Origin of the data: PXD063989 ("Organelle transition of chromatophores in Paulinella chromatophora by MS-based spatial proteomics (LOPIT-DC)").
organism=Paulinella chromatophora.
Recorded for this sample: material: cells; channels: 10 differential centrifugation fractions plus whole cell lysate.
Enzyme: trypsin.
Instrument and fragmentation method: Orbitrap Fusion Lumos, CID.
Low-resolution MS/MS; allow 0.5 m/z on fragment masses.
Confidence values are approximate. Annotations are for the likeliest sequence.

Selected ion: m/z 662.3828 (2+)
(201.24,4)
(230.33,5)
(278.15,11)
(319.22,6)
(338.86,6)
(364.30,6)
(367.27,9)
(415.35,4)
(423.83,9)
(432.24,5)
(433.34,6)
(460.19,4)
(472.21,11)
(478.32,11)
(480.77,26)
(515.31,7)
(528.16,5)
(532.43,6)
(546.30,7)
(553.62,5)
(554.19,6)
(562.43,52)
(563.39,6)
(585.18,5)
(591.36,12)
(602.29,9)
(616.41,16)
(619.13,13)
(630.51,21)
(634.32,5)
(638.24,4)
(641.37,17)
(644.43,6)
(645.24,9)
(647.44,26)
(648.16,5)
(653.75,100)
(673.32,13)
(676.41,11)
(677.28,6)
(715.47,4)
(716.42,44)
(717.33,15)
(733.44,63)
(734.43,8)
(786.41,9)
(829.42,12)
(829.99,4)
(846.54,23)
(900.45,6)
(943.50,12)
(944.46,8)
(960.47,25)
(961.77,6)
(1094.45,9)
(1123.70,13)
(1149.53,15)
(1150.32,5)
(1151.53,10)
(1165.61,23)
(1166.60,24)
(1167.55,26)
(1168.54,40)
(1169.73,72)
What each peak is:
532.43  y2
676.41  y4
733.44  y5
367.27  y5++
846.54  y6
423.83  y6++
960.47  y7
480.77  y7++
1123.70  y8
562.43  y8++
201.24  b2
364.30  b3
478.32  b4
591.36  b5
648.16  b6
1149.53  b9
515.31  y2-NH3
602.29  y3-NH3
715.47  y5-H2O
716.42  y5-NH3
829.42  y6-NH3
943.50  y7-NH3
460.19  b4-H2O
619.13  y9++ or y3
653.75  prec-H2O++
677.28  y4 iso1
717.33  y5-NH3 iso1
734.43  y5 iso1
944.46  y7-NH3 iso1
Shortlist:
#1 SLYNLGGSK[TMT6plex]R	0.99
Mods: a TMT 6/10/11-plex tag on K9; Calculated monoisotopic mass: 1322.7509 Da; Precursor mass error: +0.1 ppm; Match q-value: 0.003; Source protein: Keratin, type II cytoskeletal 5 (KRT5, P13647); Residues: 64-73; Precursor neutral mass: 1322.751 Da